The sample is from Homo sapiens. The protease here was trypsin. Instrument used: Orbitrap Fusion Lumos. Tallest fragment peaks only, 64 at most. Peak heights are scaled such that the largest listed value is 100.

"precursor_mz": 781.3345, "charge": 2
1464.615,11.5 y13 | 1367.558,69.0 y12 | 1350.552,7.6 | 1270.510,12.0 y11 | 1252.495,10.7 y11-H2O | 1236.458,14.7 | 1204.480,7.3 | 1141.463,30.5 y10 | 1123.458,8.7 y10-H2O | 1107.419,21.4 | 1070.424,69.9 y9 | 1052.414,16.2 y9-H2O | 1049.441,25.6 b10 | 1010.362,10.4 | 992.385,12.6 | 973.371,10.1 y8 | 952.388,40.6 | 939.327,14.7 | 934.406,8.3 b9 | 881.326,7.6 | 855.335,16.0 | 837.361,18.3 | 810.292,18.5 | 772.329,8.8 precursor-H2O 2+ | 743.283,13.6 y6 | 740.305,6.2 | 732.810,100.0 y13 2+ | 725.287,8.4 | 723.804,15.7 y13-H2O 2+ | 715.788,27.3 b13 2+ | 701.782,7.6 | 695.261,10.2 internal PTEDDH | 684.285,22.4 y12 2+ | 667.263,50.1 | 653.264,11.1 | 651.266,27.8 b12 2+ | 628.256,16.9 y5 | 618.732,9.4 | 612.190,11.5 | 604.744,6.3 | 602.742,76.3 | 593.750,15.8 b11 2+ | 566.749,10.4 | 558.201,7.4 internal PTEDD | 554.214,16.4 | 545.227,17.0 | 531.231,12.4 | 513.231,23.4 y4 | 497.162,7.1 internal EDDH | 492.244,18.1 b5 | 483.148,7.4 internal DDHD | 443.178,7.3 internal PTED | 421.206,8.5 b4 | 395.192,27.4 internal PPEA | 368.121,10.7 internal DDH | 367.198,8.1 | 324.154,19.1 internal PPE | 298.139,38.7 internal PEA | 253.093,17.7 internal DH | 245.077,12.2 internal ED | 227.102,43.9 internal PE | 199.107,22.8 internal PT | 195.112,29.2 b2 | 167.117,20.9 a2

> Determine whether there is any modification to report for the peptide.
No modification to report.

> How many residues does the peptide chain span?
The peptide is 14 residues long.

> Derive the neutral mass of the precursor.
(m/z − 1.00728) × 2 = 1560.654 Da.

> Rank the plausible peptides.
PPPEAPTEDDHDEL
P(correct): 99%